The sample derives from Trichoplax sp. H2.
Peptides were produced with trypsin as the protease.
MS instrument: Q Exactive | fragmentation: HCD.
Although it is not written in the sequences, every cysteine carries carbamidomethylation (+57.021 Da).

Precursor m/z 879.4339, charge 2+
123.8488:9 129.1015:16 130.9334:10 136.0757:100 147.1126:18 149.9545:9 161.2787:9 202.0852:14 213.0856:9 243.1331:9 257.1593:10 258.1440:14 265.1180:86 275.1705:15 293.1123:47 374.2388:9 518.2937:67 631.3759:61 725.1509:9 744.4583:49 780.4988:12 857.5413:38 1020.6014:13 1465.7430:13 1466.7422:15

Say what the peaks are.
y1	147.1126
y2	275.1705
y3	374.2388
y5	518.2937
y6	631.3759
y7	744.4583
y8	857.5413
y9	1020.6014
y13	1465.7430
b2	293.1123
y1-H2O	129.1015
y2-H2O	257.1593
y2-NH3	258.1440
a2	265.1180
imm. Y	136.0757
y13 isotope	1466.7422

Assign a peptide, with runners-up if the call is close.
YEEDSNYLLLGSVQK
Chance of being right: 99%

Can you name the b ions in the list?
b2.

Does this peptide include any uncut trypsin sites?
No missed cleavages.